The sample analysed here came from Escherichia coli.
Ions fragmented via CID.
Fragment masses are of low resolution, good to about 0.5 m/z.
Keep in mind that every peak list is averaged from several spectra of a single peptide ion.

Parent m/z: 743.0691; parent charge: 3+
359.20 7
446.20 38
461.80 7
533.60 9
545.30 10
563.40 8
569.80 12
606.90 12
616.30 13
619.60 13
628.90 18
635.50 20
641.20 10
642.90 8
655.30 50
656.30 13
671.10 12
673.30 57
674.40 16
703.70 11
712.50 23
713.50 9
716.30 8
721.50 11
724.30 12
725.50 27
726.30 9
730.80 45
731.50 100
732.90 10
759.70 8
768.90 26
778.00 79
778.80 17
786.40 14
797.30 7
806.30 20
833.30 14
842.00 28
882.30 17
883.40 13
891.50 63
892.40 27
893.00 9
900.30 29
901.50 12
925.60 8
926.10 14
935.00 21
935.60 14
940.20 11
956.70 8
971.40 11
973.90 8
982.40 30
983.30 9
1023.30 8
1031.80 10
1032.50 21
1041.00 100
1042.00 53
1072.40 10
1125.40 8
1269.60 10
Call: TPVQIDNTAGSATANLGAVSLVK 0.99
Explained intensity: 55%
From protein: Flagellin (fliC, P04949)
Location: 284-306
Species: Escherichia coli
Ions assigned: y_3 (359.20), y_4 (446.20), y_5 (545.30), y_6 (616.30), b_13 2+ (628.90), b_14-H2O 2+ or y_7-H2O (655.30), y_7 (673.30), y_7 13C (674.40), b_15-H2O 2+ (712.50), b_15 2+ or y_16-H2O 2+ (721.50), y_16 2+ (730.80), b_16-H2O 2+ (768.90), b_16 2+ (778.00), y_8 (786.40), b_17-H2O 2+ (797.30), b_17 2+ (806.30), b_18 2+ (842.00), b_19 2+ (891.50), y_9 (900.30), b_20-H2O 2+ (926.10), b_20 2+ (935.00), b_9 (940.20), y_20-H2O 2+ (956.70), y_10 (971.40), b_22 2+ (1041.00), y_11 (1072.40)